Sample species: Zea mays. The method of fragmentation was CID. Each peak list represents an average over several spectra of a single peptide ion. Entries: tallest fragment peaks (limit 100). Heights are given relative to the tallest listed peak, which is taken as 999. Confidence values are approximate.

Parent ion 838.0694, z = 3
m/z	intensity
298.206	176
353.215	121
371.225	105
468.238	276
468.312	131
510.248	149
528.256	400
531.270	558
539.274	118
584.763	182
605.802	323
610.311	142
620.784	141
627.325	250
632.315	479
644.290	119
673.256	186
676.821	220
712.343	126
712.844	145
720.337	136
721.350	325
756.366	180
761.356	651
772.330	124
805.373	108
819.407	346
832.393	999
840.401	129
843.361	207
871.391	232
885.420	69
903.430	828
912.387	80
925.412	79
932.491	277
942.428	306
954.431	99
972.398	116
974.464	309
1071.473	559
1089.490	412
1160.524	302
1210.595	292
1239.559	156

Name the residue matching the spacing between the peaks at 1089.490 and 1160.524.
That is a gap of 71.034, so it matches alanine (A) (residue mass 71.037).

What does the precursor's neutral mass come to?
2511.186 Da; that is (m/z − 1.00728) times 3.

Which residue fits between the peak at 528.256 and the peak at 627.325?
The spacing comes out at 99.069. That corresponds to valine (V), residue mass 99.068.

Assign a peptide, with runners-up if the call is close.
EVAVEVEDAEPAIADAAAETPSEAK, probability 0.99

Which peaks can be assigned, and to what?
  353.215 int PAIA
  468.238 int PAIAD
  510.248 b5-H2O
  528.256 b5
  531.270 y5
  539.274 int PAIADA
  627.325 b6
  632.315 y6
  712.343 y15-H2O^2+
  712.844 y15-NH3^2+
  721.350 y15^2+
  756.366 b7
  761.356 y7
  832.393 y8
  871.391 b8
  885.420 y9-H2O
  903.430 y9
  942.428 b9
  974.464 y10
  1071.473 b10
  1089.490 y11
  1160.524 y12
  1239.559 b12

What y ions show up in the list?
y5, y6, y7, y8, y9, y10, y11, y12 and y15.